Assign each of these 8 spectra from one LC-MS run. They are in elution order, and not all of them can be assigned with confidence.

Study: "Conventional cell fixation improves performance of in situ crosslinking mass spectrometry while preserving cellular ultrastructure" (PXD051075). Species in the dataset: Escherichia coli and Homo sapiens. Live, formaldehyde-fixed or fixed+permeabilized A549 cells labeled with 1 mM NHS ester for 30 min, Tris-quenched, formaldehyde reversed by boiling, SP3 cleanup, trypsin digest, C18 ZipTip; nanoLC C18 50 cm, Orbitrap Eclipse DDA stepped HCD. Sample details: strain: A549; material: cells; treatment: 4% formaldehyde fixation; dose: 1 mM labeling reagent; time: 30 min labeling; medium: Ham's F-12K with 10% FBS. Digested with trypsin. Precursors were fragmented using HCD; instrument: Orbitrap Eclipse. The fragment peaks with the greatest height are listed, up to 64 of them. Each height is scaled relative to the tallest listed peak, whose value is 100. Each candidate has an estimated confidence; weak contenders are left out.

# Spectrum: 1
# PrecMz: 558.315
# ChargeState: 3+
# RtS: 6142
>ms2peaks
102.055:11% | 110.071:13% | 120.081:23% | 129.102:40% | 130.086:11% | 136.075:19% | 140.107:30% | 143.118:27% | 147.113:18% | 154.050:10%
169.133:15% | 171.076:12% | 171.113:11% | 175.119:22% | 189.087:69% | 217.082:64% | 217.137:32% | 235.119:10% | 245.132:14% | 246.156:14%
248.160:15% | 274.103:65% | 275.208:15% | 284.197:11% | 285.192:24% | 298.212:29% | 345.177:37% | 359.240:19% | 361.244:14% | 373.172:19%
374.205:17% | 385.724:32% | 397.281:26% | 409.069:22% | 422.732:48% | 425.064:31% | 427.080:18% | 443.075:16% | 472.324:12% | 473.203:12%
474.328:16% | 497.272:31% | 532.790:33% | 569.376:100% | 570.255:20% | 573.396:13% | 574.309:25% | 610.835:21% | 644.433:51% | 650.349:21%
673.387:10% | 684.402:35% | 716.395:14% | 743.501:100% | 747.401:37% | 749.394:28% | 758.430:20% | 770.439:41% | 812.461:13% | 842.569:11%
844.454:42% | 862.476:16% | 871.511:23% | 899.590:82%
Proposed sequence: LK(+56.03)VFDGIPPPYDKK (85%); alternatively another sequence or form (15%)
Neutral mass: 1671.923 Da
Fragment ions: 147.113 y1+, 275.208 y2+, 650.349 y5+, 747.401 y6+, 374.205 y6++, 844.454 y7+, 422.732 y7++, 298.212 b2+, 397.281 b3+, 716.395 b6+, 129.102 y1-H2O+, 130.086 y1-NH3+, 812.461 b7-NH3+, 120.081 immonium F, 136.075 immonium Y

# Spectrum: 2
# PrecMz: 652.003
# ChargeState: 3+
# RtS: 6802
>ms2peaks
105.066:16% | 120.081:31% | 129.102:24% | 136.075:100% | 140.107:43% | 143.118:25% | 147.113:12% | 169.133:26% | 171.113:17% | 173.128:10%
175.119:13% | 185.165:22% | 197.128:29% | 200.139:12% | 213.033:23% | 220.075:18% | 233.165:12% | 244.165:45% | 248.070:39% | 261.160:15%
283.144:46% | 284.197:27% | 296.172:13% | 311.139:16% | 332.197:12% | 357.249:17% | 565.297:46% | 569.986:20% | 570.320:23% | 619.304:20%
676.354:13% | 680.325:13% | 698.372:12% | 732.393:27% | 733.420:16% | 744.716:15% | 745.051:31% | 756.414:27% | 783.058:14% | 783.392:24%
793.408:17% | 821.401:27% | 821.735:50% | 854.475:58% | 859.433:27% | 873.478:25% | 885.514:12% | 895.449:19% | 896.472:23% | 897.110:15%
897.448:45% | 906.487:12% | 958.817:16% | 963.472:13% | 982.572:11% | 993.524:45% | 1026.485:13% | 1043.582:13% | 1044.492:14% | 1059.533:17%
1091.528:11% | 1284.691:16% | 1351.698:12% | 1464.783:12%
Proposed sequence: K(+56.03)YGKSLYYYIQQDTK (30%); alternatively KYGK(+56.03)SLYYYIQQDTK (10%); alternatively another sequence or form (60%)
Same sequence; the site is what is uncertain.
Neutral mass: 1952.987 Da
Fragment ions (best match): 147.113 y1+, 619.304 y5+, 732.393 y6+, 895.449 y7+, 733.420 b6+, 896.472 b7+, 1059.533 b8+, 129.102 y1-H2O+, 136.075 immonium Y

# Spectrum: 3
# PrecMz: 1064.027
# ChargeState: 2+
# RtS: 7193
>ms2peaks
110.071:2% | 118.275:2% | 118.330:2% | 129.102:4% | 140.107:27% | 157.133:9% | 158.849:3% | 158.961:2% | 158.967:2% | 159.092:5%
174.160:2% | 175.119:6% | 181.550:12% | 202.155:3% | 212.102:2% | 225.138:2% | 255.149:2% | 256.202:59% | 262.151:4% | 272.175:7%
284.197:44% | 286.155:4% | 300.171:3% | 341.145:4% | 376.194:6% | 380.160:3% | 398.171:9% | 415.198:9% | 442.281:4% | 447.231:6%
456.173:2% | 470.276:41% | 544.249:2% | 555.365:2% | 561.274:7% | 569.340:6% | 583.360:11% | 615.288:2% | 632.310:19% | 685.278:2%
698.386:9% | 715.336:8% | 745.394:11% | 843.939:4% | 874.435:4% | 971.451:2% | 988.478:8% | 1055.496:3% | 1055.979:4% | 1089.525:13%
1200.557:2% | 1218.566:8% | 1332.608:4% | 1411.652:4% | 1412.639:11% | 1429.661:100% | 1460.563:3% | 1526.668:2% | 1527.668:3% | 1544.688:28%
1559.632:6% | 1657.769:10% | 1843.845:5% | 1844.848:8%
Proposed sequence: K(+56.03)VWLDPNETNEIANANSR (90%)
Organism: Homo sapiens; Neutral mass: 2126.039 Da
Fragment ions: 175.119 y1+, 262.151 y2+, 376.194 y3+, 447.231 y4+, 561.274 y5+, 632.310 y6+, 745.394 y7+, 874.435 y8+, 988.478 y9+, 1089.525 y10+, 1218.566 y11+, 1332.608 y12+, 1429.661 y13+, 715.336 y13++, 1544.688 y14+, 1657.769 y15+, 1843.845 y16+, 284.197 b2+, 470.276 b3+, 583.360 b4+, 698.386 b5+, 544.249 y5-NH3+, 615.288 y6-NH3+, 971.451 y9-NH3+, 1200.557 y11-H2O+, 1411.652 y13-H2O+, 1412.639 y13-NH3+, 1526.668 y14-H2O+, 1527.668 y14-NH3+, 157.133 a1+, 256.202 a2+, 442.281 a3+, 555.365 a4+, 212.102 internal-PN, 272.175 internal-WL-CO, 286.155 internal-VW, 300.171 internal-WL, 341.145 internal-PNE, 415.198 internal-WLD, 456.173 internal-DPNE, 685.278 internal-PNETNE, 159.092 immonium W, 1844.848 y16+ isotope

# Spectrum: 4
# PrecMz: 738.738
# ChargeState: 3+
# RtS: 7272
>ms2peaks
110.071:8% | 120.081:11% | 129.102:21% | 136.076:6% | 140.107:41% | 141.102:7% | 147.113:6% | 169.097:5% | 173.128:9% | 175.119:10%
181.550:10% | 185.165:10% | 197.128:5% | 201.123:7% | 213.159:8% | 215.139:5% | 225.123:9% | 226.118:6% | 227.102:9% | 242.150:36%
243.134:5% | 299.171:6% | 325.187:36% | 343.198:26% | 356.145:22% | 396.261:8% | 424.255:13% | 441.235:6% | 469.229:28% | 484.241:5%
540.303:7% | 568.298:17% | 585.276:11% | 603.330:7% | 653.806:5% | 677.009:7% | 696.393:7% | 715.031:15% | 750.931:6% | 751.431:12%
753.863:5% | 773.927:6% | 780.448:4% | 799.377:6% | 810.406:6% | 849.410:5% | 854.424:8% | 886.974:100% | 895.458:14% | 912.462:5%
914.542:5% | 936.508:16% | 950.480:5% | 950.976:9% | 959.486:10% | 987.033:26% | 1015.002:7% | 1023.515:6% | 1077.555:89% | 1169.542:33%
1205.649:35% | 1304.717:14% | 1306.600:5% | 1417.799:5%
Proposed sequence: GK(+56.03)TVPEELVKPEELSK(+56.03)YR (90%)
Organism: Homo sapiens; Neutral mass: 2213.192 Da
Fragment ions: 175.119 y1+, 1077.555 y8+, 1205.649 y9+, 603.330 y9++, 1304.717 y10+, 1417.799 y11+, 773.927 y12++, 886.974 y14++, 936.508 y15++, 987.033 y16++, 242.150 b2+, 343.198 b3+, 225.123 b2-NH3+, 325.187 b3-H2O+, 424.255 b4-H2O+, 173.128 internal-TV-CO, 185.165 internal-LV-CO, 197.128 internal-VP, 201.123 internal-TV, 213.159 internal-LV, 215.139 internal-EL-CO, 227.102 internal-PE, 243.134 internal-EL, 356.145 internal-PEE, 469.229 internal-PEEL, 484.241 internal-KPEE, 568.298 internal-PEELV, 696.393 internal-PEELVK, 136.076 immonium Y

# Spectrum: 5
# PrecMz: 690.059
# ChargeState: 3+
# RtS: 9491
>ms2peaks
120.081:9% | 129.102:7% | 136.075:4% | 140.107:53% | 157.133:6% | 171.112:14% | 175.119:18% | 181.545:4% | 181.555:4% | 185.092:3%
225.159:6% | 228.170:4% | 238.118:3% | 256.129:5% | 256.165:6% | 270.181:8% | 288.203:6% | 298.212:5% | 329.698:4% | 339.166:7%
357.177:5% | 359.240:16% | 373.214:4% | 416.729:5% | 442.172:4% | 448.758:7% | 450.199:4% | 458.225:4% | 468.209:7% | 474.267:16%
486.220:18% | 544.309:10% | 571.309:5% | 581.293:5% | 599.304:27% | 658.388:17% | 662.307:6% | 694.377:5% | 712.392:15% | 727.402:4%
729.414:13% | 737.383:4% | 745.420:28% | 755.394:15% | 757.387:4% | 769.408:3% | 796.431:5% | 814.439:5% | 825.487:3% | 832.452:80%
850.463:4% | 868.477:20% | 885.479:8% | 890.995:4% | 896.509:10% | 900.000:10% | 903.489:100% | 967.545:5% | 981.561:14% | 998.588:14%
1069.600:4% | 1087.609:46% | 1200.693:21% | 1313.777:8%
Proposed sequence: IGVPSATEIIK(+56.03)ASSK(+56.03)DAIR (90%)
Organism: Homo sapiens; Neutral mass: 2067.155 Da
Fragment ions: 175.119 y1+, 288.203 y2+, 359.240 y3+, 474.267 y4+, 658.388 y5+, 329.698 y5++, 745.420 y6+, 373.214 y6++, 832.452 y7+, 416.729 y7++, 903.489 y8+, 1087.609 y9+, 544.309 y9++, 1200.693 y10+, 1313.777 y11+, 900.000 y16++, 171.112 b2+, 270.181 b3+, 755.394 b8+, 868.477 b9+, 981.561 b10+, 890.995 b17++, 814.439 y7-H2O+, 885.479 y8-H2O+, 1069.600 y9-H2O+, 737.383 b8-H2O+, 850.463 b9-H2O+, 727.402 a8+, 185.092 internal-PS, 228.170 internal-K(+56.03)A-CO, 238.118 internal-PSA-H2O, 256.129 internal-PSA, 256.165 internal-K(+56.03)A, 298.212 internal-IK(+56.03), 357.177 internal-PSAT, 458.225 internal-SK(+56.03)DA, 486.220 internal-PSATE, 599.304 internal-PSATEI

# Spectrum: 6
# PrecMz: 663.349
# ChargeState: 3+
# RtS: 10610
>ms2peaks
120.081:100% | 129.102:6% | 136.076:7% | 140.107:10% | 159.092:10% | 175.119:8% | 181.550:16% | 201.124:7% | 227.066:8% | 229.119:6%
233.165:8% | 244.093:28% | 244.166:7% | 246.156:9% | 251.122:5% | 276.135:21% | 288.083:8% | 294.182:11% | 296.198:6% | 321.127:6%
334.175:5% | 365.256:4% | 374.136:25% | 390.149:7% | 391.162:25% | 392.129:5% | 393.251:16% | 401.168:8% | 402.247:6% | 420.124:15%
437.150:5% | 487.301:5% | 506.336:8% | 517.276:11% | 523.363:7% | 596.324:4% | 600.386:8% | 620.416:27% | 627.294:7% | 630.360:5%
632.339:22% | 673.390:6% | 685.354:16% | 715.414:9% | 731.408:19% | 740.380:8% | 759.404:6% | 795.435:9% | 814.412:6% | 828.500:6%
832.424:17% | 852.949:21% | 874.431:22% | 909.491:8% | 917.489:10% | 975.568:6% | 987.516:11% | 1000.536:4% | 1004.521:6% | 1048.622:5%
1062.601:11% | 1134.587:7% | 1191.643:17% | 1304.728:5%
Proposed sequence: K(+56.03)NAPC(+57.02)ILFIDEIDAVGR picked at isotope +1 (70%); alternatively another sequence or form (30%)
Neutral mass: 1987.025 Da (M+1 peak)
Fragment ions: 175.119 y1+, 402.247 y4+, 517.276 y5+, 630.360 y6+, 759.404 y7+, 874.431 y8+, 987.516 y9+, 1134.587 y10+, 627.294 b5+, 740.380 b6+, 1000.536 b8+, 120.081 immonium F

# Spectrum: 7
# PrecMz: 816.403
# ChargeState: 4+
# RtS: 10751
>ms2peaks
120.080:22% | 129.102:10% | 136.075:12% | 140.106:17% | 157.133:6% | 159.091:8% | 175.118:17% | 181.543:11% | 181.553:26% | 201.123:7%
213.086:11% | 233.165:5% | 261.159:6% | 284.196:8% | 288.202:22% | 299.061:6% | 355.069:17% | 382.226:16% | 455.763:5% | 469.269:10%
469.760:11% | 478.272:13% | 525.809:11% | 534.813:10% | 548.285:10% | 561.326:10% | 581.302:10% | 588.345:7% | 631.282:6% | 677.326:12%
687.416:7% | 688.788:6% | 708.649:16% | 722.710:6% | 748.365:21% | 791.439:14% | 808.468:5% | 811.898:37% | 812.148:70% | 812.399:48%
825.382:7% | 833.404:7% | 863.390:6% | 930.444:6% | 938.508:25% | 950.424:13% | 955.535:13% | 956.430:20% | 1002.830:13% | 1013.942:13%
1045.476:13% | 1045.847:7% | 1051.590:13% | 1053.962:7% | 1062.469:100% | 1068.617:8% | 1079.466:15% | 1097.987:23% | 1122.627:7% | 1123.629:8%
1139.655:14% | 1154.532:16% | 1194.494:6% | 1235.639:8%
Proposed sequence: QEK(+56.03)RPLFLAPDFDRWLDESDAEMELR (90%)
Organism: Homo sapiens; Neutral mass: 3261.583 Da
Fragment ions: 175.118 y1+, 288.202 y2+, 548.285 y4+, 677.326 y5+, 748.365 y6+, 863.390 y7+, 950.424 y8+, 1079.466 y9+, 1194.494 y10+, 825.382 y13++, 956.430 y15++, 1013.942 y16++, 1062.469 y17++, 708.649 y17+++, 1097.987 y18++, 1154.532 y19++, 808.468 b6+, 955.535 b7+, 478.272 b7++, 1068.617 b8+, 534.813 b8++, 1139.655 b9+, 1053.962 y17-NH3++, 581.302 b4-NH3+, 791.439 b6-NH3+, 938.508 b7-NH3+, 469.269 b7-H2O++, 469.760 b7-NH3++, 1051.590 b8-NH3+, 525.809 b8-H2O++, 1122.627 b9-NH3+, 561.326 b9-H2O++, 811.898 precursor-H2O++++, 812.148 precursor-NH3++++, 213.086 internal-PD, 233.165 internal-LF-CO, 261.159 internal-LF, 631.282 internal-PDFDR, 120.080 immonium F, 159.091 immonium W, 812.399 precursor-NH3++++ isotope, 1123.629 b9-NH3+ isotope

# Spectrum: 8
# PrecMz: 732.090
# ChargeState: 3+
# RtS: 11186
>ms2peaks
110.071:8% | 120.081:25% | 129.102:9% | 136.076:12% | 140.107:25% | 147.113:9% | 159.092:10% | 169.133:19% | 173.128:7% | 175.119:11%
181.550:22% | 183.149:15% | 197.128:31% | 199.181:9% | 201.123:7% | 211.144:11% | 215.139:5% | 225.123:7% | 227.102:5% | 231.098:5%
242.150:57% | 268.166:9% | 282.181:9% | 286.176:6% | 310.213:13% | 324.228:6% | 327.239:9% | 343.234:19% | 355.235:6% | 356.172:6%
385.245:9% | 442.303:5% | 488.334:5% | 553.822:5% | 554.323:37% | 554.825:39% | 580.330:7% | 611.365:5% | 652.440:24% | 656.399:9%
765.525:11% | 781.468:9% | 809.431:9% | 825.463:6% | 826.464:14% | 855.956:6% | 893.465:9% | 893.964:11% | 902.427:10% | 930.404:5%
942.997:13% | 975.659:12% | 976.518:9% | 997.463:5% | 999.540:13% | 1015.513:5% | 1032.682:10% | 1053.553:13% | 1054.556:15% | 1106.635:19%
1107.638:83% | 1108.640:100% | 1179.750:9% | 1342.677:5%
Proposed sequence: TK(+56.03)VMQEEIFGPILPIVPVK (90%)
Organism: Homo sapiens; Neutral mass: 2193.248 Da
Fragment ions: 147.113 y1+, 343.234 y3+, 442.303 y4+, 652.440 y6+, 765.525 y7+, 975.659 y9+, 488.334 y9++, 1032.682 y10+, 1179.750 y11+, 286.176 b2+, 385.245 b3+, 902.427 b7+, 1015.513 b8+, 129.102 y1-H2O+, 268.166 b2-H2O+, 120.081 immonium F